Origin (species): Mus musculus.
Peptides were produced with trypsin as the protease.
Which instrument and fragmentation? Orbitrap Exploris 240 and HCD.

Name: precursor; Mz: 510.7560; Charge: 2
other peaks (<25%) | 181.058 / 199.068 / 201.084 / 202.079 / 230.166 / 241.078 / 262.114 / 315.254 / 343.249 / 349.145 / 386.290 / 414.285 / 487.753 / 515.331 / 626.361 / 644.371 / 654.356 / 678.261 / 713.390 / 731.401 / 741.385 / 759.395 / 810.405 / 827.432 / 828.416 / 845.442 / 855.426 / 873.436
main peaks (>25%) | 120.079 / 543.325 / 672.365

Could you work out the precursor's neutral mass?
Subtract 1.00728 from the m/z and multiply the result by 2: 1019.497 Da.

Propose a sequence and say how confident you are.
(+229.16)-IAQ(+0.98)WGTD, 90%

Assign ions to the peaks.
a1: 315.254
b1: 343.249
a2: 386.290
b2: 414.285
a3: 515.331
b3: 543.325
y6: 678.261

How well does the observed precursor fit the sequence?
The computed m/z is 510.7636; the error is therefore -14.9 ppm.

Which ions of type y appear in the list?
y6.